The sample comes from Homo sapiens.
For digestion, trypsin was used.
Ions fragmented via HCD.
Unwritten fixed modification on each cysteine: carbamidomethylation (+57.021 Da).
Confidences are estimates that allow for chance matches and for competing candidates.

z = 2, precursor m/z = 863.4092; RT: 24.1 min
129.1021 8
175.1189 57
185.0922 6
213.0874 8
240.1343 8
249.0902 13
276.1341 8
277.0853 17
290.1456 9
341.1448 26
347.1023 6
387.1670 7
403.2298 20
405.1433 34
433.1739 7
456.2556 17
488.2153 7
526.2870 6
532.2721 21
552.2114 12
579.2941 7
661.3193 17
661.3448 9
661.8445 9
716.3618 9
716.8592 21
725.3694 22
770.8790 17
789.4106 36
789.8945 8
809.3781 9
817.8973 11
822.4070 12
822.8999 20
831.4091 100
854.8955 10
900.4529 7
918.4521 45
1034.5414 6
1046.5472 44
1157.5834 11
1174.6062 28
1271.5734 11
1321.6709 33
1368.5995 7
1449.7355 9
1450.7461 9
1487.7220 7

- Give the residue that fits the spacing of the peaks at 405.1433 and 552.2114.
  A gap of 147.0681 fits phenylalanine (F), residue mass 147.0684.

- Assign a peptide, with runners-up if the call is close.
  M(+15.99)EQFQKEKEELDR
Estimated confidence: secure
Alternative assignments: none in contention

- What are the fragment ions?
  831.4091: prec-CH4SO++
175.1189: y1+
918.4521: y7+
1046.5472: y8+
789.4106: y6+
405.1433: b3+
1321.6709: y10+
1174.6062: y9+
341.1448: b3-CH4SO+
725.3694: y11++
716.8592: y11-NH3++
532.2721: y4+
403.2298: y3+
277.0853: b2+
661.3193: y5+
249.0902: a2+
552.2114: b4+
1157.5834: y9-NH3+
854.8955: prec-NH3++
1450.7461: y11+ isotope
1449.7355: y11+
661.8445: y10++ isotope
716.3618: y11-H2O++
290.1456: y2+
661.3448: y10++
276.1341: QF internal
789.8945: y12++
213.0874: b2-CH4SO+
488.2153: b4-CH4SO+
579.2941: y9-NH3++

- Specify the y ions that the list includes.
  y1, y2, y3, y4, y5, y6, y7, y8, y9, y10, y11 and y12.